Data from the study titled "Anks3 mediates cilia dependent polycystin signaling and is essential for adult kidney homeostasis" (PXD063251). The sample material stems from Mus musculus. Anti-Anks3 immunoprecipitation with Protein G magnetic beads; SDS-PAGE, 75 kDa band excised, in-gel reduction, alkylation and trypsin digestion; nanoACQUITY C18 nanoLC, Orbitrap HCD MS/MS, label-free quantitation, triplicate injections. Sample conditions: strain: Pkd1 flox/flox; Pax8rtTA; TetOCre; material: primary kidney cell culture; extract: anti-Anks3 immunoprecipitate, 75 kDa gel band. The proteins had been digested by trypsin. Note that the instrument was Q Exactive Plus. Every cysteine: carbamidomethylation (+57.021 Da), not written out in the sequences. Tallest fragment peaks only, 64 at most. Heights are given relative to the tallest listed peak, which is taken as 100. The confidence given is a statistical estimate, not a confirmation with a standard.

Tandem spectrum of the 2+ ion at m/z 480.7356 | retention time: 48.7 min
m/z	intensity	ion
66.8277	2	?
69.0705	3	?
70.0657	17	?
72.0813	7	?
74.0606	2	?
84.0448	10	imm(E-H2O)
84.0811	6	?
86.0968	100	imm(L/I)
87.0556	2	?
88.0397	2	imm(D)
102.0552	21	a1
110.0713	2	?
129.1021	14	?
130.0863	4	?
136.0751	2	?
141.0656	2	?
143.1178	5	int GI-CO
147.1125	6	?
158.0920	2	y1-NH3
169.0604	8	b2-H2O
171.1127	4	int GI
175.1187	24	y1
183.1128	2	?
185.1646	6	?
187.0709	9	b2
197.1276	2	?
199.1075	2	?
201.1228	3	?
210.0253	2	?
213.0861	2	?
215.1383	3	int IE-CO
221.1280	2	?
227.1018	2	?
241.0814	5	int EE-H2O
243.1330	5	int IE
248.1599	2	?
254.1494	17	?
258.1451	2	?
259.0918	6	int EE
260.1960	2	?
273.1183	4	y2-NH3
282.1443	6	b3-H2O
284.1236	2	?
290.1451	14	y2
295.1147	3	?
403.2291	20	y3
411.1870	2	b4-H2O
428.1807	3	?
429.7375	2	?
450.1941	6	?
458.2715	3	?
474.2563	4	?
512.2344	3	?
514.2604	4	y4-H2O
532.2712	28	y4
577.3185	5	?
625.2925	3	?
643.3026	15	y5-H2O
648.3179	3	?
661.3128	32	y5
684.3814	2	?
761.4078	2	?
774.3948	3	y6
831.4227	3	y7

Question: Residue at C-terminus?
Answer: R, that is, arginine.

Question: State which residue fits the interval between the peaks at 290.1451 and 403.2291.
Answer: Difference 113.0840, in line with leucine or isoleucine (L/I) (residue mass 113.0841).

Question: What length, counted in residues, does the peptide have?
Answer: 8 amino acid residues.

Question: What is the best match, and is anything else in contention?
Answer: EGIEEIDR, probability 0.99

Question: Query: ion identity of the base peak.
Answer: What appears at m/z 86.0968 is imm(L/I), namely the immonium ion of leucine or isoleucine.